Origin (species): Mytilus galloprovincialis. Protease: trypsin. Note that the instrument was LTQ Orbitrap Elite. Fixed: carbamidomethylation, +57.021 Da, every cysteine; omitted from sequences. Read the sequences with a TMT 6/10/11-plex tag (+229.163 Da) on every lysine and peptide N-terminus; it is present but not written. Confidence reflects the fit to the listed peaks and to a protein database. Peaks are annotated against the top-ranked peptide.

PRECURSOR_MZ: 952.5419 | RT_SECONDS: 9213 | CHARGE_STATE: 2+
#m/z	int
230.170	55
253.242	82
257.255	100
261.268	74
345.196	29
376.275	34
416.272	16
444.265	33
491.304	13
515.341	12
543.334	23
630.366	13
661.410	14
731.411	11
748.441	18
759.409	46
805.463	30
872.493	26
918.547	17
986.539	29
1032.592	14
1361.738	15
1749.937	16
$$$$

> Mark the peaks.
cleaved tag 230.170, b1 345.196, y1 376.275, a2 416.272, b2 444.265, y2 491.304, a3 515.341, b3 543.334, b4 630.366, y4 661.410, y5-NH3 731.411, y5 748.441, b5 759.409, y6 805.463, b6 872.493, y7 918.547, b7 986.539, y8 1032.592, y11 1361.738

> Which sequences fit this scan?
DVVSELNIGSGIDK, very high

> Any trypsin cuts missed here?
No missed cleavages.

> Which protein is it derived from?
Collagen, type VI, alpha (MGAL_10B046108, A0A8B6EL31), residues 41 to 54.

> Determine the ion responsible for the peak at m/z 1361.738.
m/z 1361.738, ion y11, the last 11 residues (SELNIGSGIDK), charge 1+.